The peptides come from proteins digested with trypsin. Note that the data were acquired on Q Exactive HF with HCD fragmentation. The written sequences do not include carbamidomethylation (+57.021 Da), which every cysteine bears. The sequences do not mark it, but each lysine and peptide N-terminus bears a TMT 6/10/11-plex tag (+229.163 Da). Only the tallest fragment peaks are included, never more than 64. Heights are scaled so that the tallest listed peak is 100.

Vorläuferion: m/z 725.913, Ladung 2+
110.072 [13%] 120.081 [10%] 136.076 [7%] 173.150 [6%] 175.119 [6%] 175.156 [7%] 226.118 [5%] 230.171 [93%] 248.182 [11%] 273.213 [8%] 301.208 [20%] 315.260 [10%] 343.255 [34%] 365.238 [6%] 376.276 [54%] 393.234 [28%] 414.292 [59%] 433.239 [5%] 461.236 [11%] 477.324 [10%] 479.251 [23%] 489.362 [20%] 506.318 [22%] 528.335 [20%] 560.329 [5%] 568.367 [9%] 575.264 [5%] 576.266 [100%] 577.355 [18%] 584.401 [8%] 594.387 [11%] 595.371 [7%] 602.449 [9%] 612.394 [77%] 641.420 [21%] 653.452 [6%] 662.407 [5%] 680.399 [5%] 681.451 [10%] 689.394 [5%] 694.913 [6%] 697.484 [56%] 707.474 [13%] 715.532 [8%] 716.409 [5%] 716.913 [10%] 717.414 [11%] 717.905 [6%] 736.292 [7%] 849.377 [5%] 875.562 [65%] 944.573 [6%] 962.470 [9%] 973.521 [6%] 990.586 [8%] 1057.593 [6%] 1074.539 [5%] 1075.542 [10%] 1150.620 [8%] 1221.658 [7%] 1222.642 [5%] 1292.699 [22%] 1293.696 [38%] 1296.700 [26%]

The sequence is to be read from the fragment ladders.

Precursor m/z 725.913 at 2+ works out to 1449.811 Da neutral mass.

y ladder, starting at 19.018 for water plus a proton, read from the C-terminus:
y1 376.276: +357.258 = K(+229.16)
y2 489.362: +113.086 = L/I
y3 602.449: +113.087 = L/I
y4 715.532: +113.083 = L/I
y5 875.562: +160.030 = C(+57.02)
y6 990.586: +115.024 = perhaps D
y7 1150.620: +160.034 = C(+57.02)
Step from the final y ion to the whole peptide (MH+): 300.20 = A with the terminal +229.16

With a proton (1.007) as the starting point, the b ladder from the N-terminus reads:
b1 301.208: +300.201 = A with the terminal +229.16
b2 461.236: +160.028 = C(+57.02)
b3 576.266: +115.030 = perhaps D
b4 736.292: +160.026 = C(+57.02)
b5 849.377: +113.085 = L/I
b6 962.470: +113.093 = L/I
b7 1075.542: +113.072 = L/I
(MH+ - H2O) less the final b ion: 357.27 = K(+229.16)

Putting the steps together: AC[115.030]CLLLK. This is not a full sequence. I and L are not distinguished.

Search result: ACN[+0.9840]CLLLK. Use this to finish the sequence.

- N[+0.9840]: calculated 115.027, observed 115.030
Peptide mass: 1449.809 Da (calculated).

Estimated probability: 0.99
Interpreted peaks:
- 576.266: b3
- 230.171: cleaved tag
- 875.562: y5
- 376.276: y1
- 301.208: b1
- 489.362: y2
- 461.236: b2
- 717.414: p-18^2 13C
- 716.913: p-18^2
- 1075.542: b7
- 962.470: b6
- 602.449: y3
- 990.586: y6
- 715.532: y4
- 1150.620: y7
- 273.213: a1
- 736.292: b4
- 849.377: b5
- 433.239: a2